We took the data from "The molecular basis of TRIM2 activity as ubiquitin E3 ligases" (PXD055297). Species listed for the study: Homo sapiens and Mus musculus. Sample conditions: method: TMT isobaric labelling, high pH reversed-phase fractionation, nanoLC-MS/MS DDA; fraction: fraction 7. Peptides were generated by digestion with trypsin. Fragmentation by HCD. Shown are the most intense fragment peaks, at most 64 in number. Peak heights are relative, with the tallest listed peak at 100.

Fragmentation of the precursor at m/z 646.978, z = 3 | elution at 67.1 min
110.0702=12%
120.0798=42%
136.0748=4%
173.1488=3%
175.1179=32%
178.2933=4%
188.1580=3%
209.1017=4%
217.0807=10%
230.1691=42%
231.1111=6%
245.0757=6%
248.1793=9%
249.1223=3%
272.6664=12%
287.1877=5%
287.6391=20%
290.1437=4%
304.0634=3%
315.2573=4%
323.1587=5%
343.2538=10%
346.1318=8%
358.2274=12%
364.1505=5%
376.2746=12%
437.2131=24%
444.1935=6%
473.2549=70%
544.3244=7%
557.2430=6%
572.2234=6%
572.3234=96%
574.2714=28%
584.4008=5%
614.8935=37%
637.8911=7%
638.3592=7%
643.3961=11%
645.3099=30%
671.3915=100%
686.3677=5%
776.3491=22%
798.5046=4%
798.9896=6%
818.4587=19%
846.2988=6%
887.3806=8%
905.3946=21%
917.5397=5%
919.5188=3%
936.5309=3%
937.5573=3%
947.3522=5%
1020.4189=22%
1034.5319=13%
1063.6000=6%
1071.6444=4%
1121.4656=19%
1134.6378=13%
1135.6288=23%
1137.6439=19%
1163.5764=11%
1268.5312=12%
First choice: (+229.16)-QDVVFTDEMAHFDR (prob. 0.99)
Theoretical neutral mass: 1937.9145 Da | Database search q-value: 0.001 | Termini: one end was not made by the enzyme | Order not shown by the fragments: none
Annotated peaks: {"175.1179": "y1", "290.1437": "y2", "437.2131": "y3", "574.2714": "y4", "287.6391": "y4++", "645.3099": "y5", "323.1587": "y5++", "776.3491": "y6", "905.3946": "y7", "1020.4189": "y8", "1121.4656": "y9", "1268.5312": "y10", "358.2274": "b1", "473.2549": "b2", "572.3234": "b3", "671.3915": "b4", "818.4587": "b5", "1034.5319": "b7", "1163.5764": "b8", "557.2430": "y4-NH3", "887.3806": "y7-H2O", "444.1935": "y7-H2O++", "544.3244": "a3", "643.3961": "a4", "209.1017": "internal-AH", "217.0807": "internal-TD", "231.1111": "internal-FT-H2O", "245.0757": "internal-DE", "249.1223": "internal-FT", "364.1505": "internal-FTD", "110.0702": "imm H", "120.0798": "imm F", "230.1691": "tag ion"}